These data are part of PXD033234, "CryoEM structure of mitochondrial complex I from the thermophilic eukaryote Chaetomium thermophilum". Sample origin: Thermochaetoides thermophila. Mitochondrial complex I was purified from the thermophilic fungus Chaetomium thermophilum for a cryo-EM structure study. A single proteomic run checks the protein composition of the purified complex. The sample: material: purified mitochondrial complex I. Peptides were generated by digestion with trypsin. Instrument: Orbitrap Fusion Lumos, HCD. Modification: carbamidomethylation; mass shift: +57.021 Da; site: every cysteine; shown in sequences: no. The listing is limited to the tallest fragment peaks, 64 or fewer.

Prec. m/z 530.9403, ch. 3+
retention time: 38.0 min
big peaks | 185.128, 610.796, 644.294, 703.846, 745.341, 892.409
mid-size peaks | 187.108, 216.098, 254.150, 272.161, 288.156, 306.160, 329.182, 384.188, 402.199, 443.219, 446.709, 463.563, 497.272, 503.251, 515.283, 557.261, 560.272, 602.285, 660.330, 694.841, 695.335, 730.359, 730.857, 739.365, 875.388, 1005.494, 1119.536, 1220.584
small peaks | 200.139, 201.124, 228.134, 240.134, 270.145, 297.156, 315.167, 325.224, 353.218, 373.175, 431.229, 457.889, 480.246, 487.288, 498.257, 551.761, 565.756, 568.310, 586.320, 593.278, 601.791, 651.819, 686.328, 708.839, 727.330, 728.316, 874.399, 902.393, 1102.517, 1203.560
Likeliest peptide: LASVTNLFTSNHMR
Reliability: firm, 99%
PTMs: none; Calculated mass: 1589.7984 Da; Precursor error: +0.4 ppm; Bond coverage: 12 of 13; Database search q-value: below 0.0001; Order taken from the database: M13-R14
Annotation: 892.409 y7, 745.341 y6, 610.796 y10(2+), 185.128 b2, 703.846 y12(2+), 644.294 y5, 1005.494 y8, 216.098 internal-TN, 1220.584 y10, 1119.536 y9, 739.365 y13(2+), 187.108 internal-SV, 695.335 y12-17(2+), 329.182 internal-TNL, 560.272 y9(2+), 602.285 y10-17(2+), 306.160 y2, 557.261 y4, 254.150 b3-18, 272.161 b3, 503.251 y8(2+), 443.219 y3, 660.330 y11(2+), 730.857 y13-17(2+), 446.709 y7(2+), 875.388 y7-17, 730.359 y13-18(2+), 402.199 internal-SVTN, 288.156 internal-SVT, 694.841 y12-18(2+), 601.791 y10-18(2+), 874.399 y7-18, 200.139 internal-NL-28, 568.310 b6-18, 373.175 y6(2+), 1203.560 y10-17, 728.316 y6-17, 586.320 b6, 228.134 internal-NL, 270.145 internal-SVT-18, 353.218 b4-18, 315.167 internal-VTN, 651.819 y11-17(2+), 1102.517 y9-17, 201.124 internal-VT, 551.761 y9-17(2+), 297.156 internal-VTN-18, 727.330 y6-18